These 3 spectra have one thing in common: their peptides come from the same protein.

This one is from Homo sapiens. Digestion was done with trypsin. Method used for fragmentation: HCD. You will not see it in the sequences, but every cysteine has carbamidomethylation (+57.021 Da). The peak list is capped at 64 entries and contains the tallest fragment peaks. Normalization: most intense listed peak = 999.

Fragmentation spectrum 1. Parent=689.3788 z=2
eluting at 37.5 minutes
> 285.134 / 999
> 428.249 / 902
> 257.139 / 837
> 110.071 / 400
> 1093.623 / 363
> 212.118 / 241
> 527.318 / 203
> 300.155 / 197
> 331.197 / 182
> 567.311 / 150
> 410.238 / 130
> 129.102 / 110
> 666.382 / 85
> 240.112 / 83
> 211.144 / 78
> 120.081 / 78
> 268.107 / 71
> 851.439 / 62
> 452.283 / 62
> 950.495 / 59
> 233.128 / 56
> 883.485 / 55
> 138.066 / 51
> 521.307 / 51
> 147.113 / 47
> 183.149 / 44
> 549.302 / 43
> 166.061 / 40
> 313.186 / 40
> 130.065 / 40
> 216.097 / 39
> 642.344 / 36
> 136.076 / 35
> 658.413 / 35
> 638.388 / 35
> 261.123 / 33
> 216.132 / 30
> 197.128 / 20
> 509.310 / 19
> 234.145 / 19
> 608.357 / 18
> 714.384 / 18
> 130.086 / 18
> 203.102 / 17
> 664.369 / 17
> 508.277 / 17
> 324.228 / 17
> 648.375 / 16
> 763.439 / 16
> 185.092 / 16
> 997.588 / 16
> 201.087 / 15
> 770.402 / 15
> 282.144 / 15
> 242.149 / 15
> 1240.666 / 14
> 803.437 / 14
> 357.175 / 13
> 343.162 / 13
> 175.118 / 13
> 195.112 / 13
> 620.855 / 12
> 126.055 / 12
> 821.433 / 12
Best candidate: HFPLLQDVPPSK
Estimated confidence: 0.99
Assignments: 110.071 (H immonium); 120.081 (F immonium); 129.102 (y1-18); 130.086 (y1-17); 147.113 (y1); 183.149 (int. PL-28); 185.092 (int. PS); 195.112 (int. PP); 197.128 (int. VP); 211.144 (int. PL); 216.132 (y2-18); 234.145 (y2); 242.149 (int. LQ); 257.139 (a2); 282.144 (int. PPS); 285.134 (b2); 313.186 (y3-18); 324.228 (int. PLL); 331.197 (y3); 343.162 (int. QDV); 357.175 (int. LQD); 410.238 (y4-18); 428.249 (y4); 452.283 (int. PLLQ); 509.310 (y5-18); 527.318 (y5); 567.311 (int. PLLQD); 608.357 (b5); 620.855 (y11(2+)); 642.344 (y6); 666.382 (int. PLLQDV); 770.402 (y7); 851.439 (b7); 883.485 (y8); 1093.623 (y10)

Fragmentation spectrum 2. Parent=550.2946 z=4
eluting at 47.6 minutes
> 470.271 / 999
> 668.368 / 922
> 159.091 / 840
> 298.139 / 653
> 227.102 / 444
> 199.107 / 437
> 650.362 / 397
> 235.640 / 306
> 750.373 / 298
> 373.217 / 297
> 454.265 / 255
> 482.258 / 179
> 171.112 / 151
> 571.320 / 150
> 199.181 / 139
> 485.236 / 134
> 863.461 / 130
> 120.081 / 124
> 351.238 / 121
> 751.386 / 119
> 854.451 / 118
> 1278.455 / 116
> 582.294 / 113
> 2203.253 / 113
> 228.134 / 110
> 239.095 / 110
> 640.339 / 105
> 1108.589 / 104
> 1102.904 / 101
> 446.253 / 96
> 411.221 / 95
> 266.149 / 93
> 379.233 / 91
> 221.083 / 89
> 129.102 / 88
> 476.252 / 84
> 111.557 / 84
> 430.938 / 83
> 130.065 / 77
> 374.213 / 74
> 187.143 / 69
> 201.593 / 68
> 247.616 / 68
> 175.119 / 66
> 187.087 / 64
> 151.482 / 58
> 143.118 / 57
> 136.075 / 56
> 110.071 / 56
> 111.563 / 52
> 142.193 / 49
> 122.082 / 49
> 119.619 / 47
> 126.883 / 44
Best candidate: VQEQPPAIPEALAWPTPPTR
Estimated confidence: 0.99
Assignments: 159.091 (W immonium); 171.112 (int. PT-28); 175.119 (y1); 199.107 (int. PT); 227.102 (int. PE); 228.134 (b2); 235.640 (y4(2+)); 266.149 (int. PPA); 298.139 (int. PEA); 373.217 (y3); 379.233 (int. PPAI); 411.221 (int. AIPE); 470.271 (y4); 482.258 (int. PEALA); 485.236 (b4); 571.320 (y5); 582.294 (b5); 650.362 (y6-18); 668.368 (y6); 750.373 (b7); 854.451 (y7); 863.461 (b8)

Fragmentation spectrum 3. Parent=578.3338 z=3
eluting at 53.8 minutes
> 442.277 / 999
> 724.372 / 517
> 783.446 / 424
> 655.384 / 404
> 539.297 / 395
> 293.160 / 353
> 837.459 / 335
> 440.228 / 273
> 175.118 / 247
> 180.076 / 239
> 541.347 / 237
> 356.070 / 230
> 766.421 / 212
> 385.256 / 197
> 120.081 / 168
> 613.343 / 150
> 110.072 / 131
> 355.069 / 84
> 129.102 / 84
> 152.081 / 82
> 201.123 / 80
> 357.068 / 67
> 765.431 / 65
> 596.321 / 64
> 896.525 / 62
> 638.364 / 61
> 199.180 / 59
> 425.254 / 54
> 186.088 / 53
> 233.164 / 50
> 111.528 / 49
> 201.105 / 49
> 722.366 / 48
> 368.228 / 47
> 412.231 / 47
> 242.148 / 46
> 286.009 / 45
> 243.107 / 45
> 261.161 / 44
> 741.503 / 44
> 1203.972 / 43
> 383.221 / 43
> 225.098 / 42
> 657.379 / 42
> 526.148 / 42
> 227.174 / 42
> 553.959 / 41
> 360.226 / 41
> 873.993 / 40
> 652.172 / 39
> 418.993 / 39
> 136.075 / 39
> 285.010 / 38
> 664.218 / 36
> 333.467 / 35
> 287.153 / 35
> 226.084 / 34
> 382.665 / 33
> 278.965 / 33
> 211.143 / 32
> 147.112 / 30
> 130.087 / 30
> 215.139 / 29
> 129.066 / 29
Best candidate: (ac)-HLFVGQLIQNVGPIR
Estimated confidence: 0.99
Assignments: 110.072 (H immonium); 120.081 (F immonium); 152.081 (a1); 175.118 (y1); 180.076 (b1); 186.088 (int. GQ); 199.180 (int. LI-28); 211.143 (int. PI); 227.174 (int. LI); 233.164 (int. LF-28); 242.148 (int. QL); 243.107 (int. QN); 261.161 (int. LF); 293.160 (b2); 360.226 (int. LFV); 368.228 (y3-17); 385.256 (y3); 412.231 (a3); 425.254 (y4-17); 440.228 (b3); 442.277 (y4); 539.297 (b4); 541.347 (y5); 596.321 (b5); 638.364 (y6-17); 655.384 (y6); 724.372 (b6); 766.421 (y7-17); 783.446 (y7); 837.459 (b7); 896.525 (y8)

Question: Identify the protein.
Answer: N-acetyllactosaminide beta-1,3-N-acetylglucosaminyltransferase 3 (B3GNT3, Q9Y2A9).

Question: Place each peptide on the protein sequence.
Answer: VQEQPPAIPEALAWPTPPTR (36-55), HFPLLQDVPPSK (91-102), HLFVGQLIQNVGPIR (232-246).

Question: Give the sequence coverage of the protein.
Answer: 47 of 372 residues, which is 13%.